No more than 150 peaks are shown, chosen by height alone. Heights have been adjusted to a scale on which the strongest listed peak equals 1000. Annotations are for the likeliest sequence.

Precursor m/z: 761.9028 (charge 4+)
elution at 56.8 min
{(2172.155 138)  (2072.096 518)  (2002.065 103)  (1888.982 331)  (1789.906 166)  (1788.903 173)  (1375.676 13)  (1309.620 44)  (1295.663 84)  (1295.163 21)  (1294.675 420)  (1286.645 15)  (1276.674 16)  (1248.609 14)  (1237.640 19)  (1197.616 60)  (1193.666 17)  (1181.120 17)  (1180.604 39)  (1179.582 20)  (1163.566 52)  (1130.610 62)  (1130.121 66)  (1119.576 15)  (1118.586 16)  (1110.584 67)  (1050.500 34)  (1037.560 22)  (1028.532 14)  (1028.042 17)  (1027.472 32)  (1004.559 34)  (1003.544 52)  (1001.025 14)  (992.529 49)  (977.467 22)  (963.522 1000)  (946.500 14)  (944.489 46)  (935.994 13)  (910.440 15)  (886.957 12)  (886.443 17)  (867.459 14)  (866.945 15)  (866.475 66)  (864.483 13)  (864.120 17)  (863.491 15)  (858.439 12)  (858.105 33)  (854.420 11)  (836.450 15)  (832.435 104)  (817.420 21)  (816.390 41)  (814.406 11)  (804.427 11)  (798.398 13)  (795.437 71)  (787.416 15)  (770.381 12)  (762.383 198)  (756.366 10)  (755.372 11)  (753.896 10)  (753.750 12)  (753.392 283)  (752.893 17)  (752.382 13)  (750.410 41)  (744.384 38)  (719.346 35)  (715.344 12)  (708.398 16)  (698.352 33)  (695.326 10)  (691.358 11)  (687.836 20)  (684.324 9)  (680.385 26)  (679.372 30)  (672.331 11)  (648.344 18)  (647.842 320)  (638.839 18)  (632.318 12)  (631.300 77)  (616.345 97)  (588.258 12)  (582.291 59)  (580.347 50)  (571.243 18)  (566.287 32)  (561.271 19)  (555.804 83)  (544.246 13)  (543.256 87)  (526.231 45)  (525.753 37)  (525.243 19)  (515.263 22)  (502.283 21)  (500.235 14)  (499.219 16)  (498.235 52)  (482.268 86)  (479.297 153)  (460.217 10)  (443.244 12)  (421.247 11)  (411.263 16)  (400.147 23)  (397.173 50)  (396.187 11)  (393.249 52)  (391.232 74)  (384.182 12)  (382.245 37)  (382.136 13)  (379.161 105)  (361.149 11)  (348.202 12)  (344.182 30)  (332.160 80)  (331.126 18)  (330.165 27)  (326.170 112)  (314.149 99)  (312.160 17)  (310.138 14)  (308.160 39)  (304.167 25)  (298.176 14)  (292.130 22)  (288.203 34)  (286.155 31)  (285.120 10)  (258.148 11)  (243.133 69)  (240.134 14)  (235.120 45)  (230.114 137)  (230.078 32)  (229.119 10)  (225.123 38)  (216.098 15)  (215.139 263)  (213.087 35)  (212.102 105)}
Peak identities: [(391.232, "y3"), (616.345, "y5"), (1003.544, "y9"), (502.283, "y9 2+"), (1118.586, "y10"), (1375.676, "y12"), (752.382, "y13 2+"), (1788.903, "y16"), (944.489, "y17 2+"), (1001.025, "y18 2+"), (2072.096, "y19"), (691.358, "y19 3+"), (753.392, "y21 3+"), (1294.675, "y24 2+"), (243.133, "b2"), (344.182, "b3"), (886.443, "y16-NH3 2+"), (935.994, "y17-NH3 2+"), (992.529, "y18-NH3 2+"), (1028.042, "y19-NH3 2+"), (225.123, "b2-H2O"), (326.170, "b3-H2O"), (1027.472, "b10-NH3"), (215.139, "a2"), (330.165, "TID internal"), (331.126, "DNT internal"), (1789.906, "y16 isotope")]
Leading candidate: ELTIDNTSVAIVGVEKQEDGTTKPQPFK
Conf.: probable
Close rivals: none close
PTMs: none
Monoisotopic mass: 3043.5714 Da
Bonds covered: 14 of 27
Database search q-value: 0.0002
Species: Sordaria macrospora
Neutral mass: 3043.582 Da

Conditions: Source organism: Sordaria macrospora. Sample details: strain: R19027 (wild type); genotype: wild type; genome: PRJNA391581; material: mycelium; time: 7 days; medium: BMM liquid medium; method: trypsin digestion, pH 8. Enzyme: trypsin.